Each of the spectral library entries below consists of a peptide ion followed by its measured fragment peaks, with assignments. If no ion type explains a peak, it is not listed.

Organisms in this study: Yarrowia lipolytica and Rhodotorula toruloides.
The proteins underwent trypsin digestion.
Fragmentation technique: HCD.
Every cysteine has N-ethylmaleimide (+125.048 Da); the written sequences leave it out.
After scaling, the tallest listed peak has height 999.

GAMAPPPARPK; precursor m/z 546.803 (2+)
833.5016 [65] "y8"
762.4615 [999] "y7"
665.4088 [220] "y6"
568.3539 [62] "y5"
428.1975 [25] "b5"
417.2523 [55] "y8++"
381.7346 [810] "y7++"
333.2076 [112] "y6++"
331.1427 [148] "b4"
303.1482 [80] "a4"
260.1060 [270] "b3"
244.1657 [15] "y2"
232.1113 [15] "a3"
203.0849 [17] "AM internal"
169.0965 [25] "AP internal"
147.1127 [25] "y1"
141.1014 [31] "AP-CO internal"
130.0858 [13] "y1-NH3"
129.1020 [26] "y1-H2O"
Est. probability: 0.99

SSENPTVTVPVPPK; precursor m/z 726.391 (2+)
1034.6212 [962] "y10"
1016.6131 [115] "y10-H2O"
937.5702 [118] "y9"
836.5208 [177] "y8"
737.4538 [310] "y7"
574.8350 [71] "y11++"
537.3385 [330] "y5"
517.8140 [274] "y10++"
418.1556 [88] "b4"
400.1446 [78] "b4-H2O"
341.2172 [999] "y3"
304.1133 [75] "b3"
286.1024 [206] "b3-H2O"
244.1637 [85] "y2"
244.0933 [133] "EN internal"
226.0810 [119] "EN-H2O internal"
199.1069 [66] "PT internal"
175.0702 [73] "b2"
157.0603 [115] "b2-H2O"
147.1119 [65] "y1"
147.0757 [59] "a2"
Est. probability: 0.99

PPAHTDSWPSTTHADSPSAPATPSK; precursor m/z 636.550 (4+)
1278.5739 [32] "b12"
1128.5570 [102] "y12"
1057.5137 [88] "y11"
972.4275 [282] "b19++"
963.4216 [318] "b19-H2O++"
962.9550 [43] "y19++"
942.4868 [74] "y10"
936.9097 [289] "b18++"
927.9044 [652] "b18-H2O++"
892.3934 [366] "b8"
874.3850 [141] "b8-H2O"
864.3978 [76] "a8"
855.4560 [112] "y9"
844.8676 [467] "b16++"
835.8625 [230] "b16-H2O++"
826.3993 [999] "y17++"
817.3940 [164] "y17-H2O++"
816.0435 [29] "y24+++"
801.3526 [175] "b15++"
777.8723 [148] "y16++"
768.8689 [34] "y16-H2O++"
758.4044 [110] "y8"
743.8378 [62] "b14++"
734.3545 [38] "y15++"
708.3226 [53] "b13++"
706.3151 [344] "b7"
688.3061 [129] "b7-H2O"
683.8321 [29] "y14++"
671.3710 [111] "y7"
633.3049 [71] "y13++"
632.0467 [43] "p-H2O++++"
619.2843 [153] "b6"
600.3345 [888] "y6"
595.2840 [43] "PSTTHA internal"
582.3224 [75] "y6-H2O"
551.2689 [155] "y17+++"
524.2444 [46] "PSTTH internal"
503.2818 [115] "y5"
486.2224 [42] "b9-H2O++"
485.2719 [27] "y5-H2O"
446.7007 [198] "b8++"
437.6946 [120] "b8-H2O++"
432.2442 [126] "y4"
428.2294 [66] "y9++"
403.2084 [60] "b4"
353.6604 [117] "b7++"
344.6537 [26] "b7-H2O++"
336.1874 [45] "y7++"
331.1967 [415] "y3"
313.1868 [33] "y3-H2O"
310.1449 [116] "b6++"
300.6704 [736] "y6++"
291.6652 [65] "y6-H2O++"
270.1436 [48] "PAT internal"
234.1434 [45] "y2"
185.0907 [40] "PS internal"
169.0961 [53] "PA internal"
159.0907 [397] "imm(W)"
147.1119 [46] "y1"
141.1014 [36] "PA-CO internal"
129.1016 [34] "y1-H2O"
110.0704 [45] "imm(H)"
Est. probability: 0.99

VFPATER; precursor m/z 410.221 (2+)
720.3666 [24] "y6"
573.2992 [999] "y5"
556.2731 [49] "y5-NH3"
555.2881 [11] "y5-H2O"
476.2460 [256] "y4"
458.2384 [19] "y4-H2O"
415.2354 [156] "b4"
405.2091 [146] "y3"
399.1855 [20] "PATE internal"
388.1810 [13] "y3-NH3"
360.6874 [18] "y6++"
287.1528 [750] "y5++"
278.1476 [63] "y5-H2O++"
270.1468 [13] "PAT internal"
247.1436 [81] "b2"
219.1484 [449] "a2"
175.1183 [145] "y1"
169.0964 [51] "PA internal"
158.0919 [12] "y1-NH3"
141.1014 [59] "PA-CO internal"
120.0800 [369] "imm(F)"
112.0861 [13] "imm(R-NH3)"
Est. probability: 0.98

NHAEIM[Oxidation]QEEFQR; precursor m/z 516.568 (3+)
840.3647 [150] "b7"
836.3928 [514] "y6"
819.3705 [227] "y6-NH3"
818.3785 [92] "y6-H2O"
712.3133 [403] "b6"
708.3360 [555] "y5"
579.2925 [804] "y4"
565.2758 [999] "b5"
547.2693 [102] "b5-H2O"
537.2787 [73] "a5"
495.2375 [240] "p-CH4SO+++"
452.1909 [536] "b4"
450.2491 [398] "y3"
409.6925 [123] "y6-H2O++"
356.6594 [285] "b6++"
323.1453 [108] "b3"
303.1805 [117] "y2"
252.1094 [225] "b2"
235.0830 [149] "b2-NH3"
175.1191 [343] "y1"
120.0805 [163] "imm(F)"
110.0711 [91] "imm(H)"
Est. probability: 0.99

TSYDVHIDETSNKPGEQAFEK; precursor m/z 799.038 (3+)
1362.6000 [78] "b12"
1248.5337 [47] "b11"
1230.5258 [60] "b11-H2O"
1161.4954 [57] "b10"
1147.5360 [51] "y20++"
1143.4958 [53] "b10-H2O"
1125.0029 [99] "b20++"
1104.0161 [282] "y19++"
1060.4673 [121] "b9"
1022.4824 [218] "y18++"
986.9434 [43] "b18++"
964.9685 [147] "y17++"
931.4119 [64] "b8"
915.4360 [450] "y16++"
905.4363 [999] "y8"
887.4232 [56] "y8-H2O"
846.9059 [215] "y15++"
816.3918 [47] "b7"
808.3834 [79] "y7"
793.3617 [80] "p-NH3+++"
793.0380 [160] "p-H2O+++"
790.3634 [133] "y14++"
765.3576 [126] "y20+++"
736.3455 [303] "y19+++"
703.3073 [117] "b6"
675.3061 [50] "a6"
668.3358 [56] "y12++"
566.2468 [51] "b5"
548.2332 [48] "b5-H2O"
515.2226 [42] "YDVH internal"
483.2162 [46] "PGEQA internal"
467.1773 [131] "b4"
453.2217 [131] "y8++"
423.2243 [55] "y3"
334.1439 [43] "b3-H2O"
237.1354 [49] "VH internal"
189.0868 [92] "b2"
161.0914 [154] "a2"
147.1128 [67] "y1"
136.0751 [120] "imm(Y)"
129.1016 [263] "y1-H2O"
110.0708 [61] "imm(H)"
Est. probability: 0.99